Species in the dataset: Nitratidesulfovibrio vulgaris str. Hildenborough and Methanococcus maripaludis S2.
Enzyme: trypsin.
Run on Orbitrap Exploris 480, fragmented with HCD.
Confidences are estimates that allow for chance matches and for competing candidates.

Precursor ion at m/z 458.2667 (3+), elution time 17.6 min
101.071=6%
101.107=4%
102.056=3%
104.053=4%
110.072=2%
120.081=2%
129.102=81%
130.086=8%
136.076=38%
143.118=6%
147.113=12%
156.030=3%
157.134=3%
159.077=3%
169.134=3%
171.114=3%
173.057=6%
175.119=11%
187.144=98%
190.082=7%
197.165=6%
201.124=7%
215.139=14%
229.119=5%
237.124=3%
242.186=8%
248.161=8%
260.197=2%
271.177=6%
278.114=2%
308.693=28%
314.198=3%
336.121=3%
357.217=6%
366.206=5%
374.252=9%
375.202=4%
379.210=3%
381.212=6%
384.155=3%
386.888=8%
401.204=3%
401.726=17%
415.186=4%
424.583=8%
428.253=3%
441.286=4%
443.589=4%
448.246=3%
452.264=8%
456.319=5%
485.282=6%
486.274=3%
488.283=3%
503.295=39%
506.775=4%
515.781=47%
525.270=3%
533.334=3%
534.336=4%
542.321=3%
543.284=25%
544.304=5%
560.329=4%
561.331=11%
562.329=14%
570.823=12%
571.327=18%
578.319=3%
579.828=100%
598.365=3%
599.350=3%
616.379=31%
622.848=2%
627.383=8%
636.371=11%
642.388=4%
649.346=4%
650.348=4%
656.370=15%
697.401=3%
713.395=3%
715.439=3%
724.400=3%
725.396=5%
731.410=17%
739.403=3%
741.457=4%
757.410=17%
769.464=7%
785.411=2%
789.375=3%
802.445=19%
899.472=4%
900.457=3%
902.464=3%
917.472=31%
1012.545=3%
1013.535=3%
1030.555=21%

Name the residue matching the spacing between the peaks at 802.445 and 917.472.
Measured gap 115.027 versus residue mass 115.027: a match to aspartate (D).

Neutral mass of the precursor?
The value is 1371.778 Da, the product of (m/z − 1.00728) and 3.

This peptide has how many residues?
12 amino acid residues.

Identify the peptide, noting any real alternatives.
TLKLDADLERAK, 0.99

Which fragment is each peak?
- 101.107: K immonium
- 102.056: E immonium
- 129.102: y1-H2O+
- 130.086: y1-NH3+
- 147.113: y1+
- 187.144: a2+
- 201.124: y2-NH3+
- 215.139: b2+
- 229.119: internal LD
- 242.186: internal LK
- 308.693: y5++
- 366.206: y6++
- 374.252: y3+
- 379.210: b7++
- 386.888: y10+++
- 401.726: y7++
- 415.186: internal LDAD
- 424.583: y11+++
- 428.253: internal KLDA
- 452.264: prec-H2O+++
- 456.319: b4+
- 485.282: y4-H2O+
- 486.274: y4-NH3+
- 503.295: y4+
- 506.775: y9-H2O++
- 515.781: y9++
- 570.823: y10-H2O++
- 578.319: b10++
- 579.828: y10++
- 598.365: y5-H2O+
- 599.350: y5-NH3+
- 616.379: y5+
- 636.371: y11++
- 642.388: b6+
- 713.395: y6-H2O+
- 731.410: y6+
- 739.403: b7-H2O+
- 757.410: b7+
- 785.411: y7-NH3+
- 802.445: y7+
- 917.472: y8+
- 1012.545: y9-H2O+
- 1013.535: y9-NH3+
- 1030.555: y9+